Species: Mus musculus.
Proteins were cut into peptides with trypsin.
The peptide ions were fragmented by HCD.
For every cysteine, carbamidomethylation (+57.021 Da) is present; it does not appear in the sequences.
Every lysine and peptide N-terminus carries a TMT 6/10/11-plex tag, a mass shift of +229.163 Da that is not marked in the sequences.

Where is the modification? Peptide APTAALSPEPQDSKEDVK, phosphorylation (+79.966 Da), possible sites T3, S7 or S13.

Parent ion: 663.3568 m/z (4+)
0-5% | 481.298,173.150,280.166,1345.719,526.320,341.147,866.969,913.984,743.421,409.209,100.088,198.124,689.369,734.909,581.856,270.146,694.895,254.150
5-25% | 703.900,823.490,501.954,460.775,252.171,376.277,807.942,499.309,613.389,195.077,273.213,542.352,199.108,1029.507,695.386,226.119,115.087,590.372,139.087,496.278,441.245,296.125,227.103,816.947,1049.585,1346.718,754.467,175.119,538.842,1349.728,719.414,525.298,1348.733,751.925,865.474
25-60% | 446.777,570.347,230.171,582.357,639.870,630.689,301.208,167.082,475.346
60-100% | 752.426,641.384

It is S7, and not T3, that fits b3 at 499.309, b4 at 570.347 and b5 at 641.384. The site that agrees with y6²⁺ at 582.357, y7²⁺ at 639.870 and y9²⁺ at 752.426 is S7 and not S13. The modification is located at S7, i.e. APTAALS[Phospho]PEPQDSKEDVK.

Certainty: 0.99
Ion assignments:
| m/z | ion |
|---|---|
| 198.12 | internal-PQ-CO |
| 199.11 | internal-PT |
| 226.12 | internal-PQ |
| 227.10 | internal-PE |
| 230.17 | intact tag |
| 270.15 | internal-PTA |
| 273.21 | a1 |
| 301.21 | b1 |
| 341.15 | internal-PQD |
| 376.28 | y1 |
| 475.35 | y2 |
| 481.30 | b3-H2O |
| 499.31 | b3 |
| 501.95 | y9³⁺ |
| 538.84 | y5²⁺ |
| 542.35 | a4 |
| 570.35 | b4 |
| 582.36 | y6²⁺ |
| 590.37 | y3 |
| 613.39 | a5 |
| 639.87 | y7²⁺ |
| 641.38 | b5 |
| 689.37 | internal-DSKE |
| 694.90 | y8-H2O²⁺ |
| 695.39 | y8-NH3²⁺ |
| 703.90 | y8²⁺ |
| 719.41 | y4 |
| 743.42 | y9-H2O²⁺ |
| 752.43 | y9²⁺ |
| 754.47 | b6 |
| 807.94 | y10-H2O²⁺ |
| 816.95 | y10²⁺ |
| 823.49 | b7-H3PO4 |
| 865.47 | y11²⁺ |
| 1049.59 | b9-H3PO4 |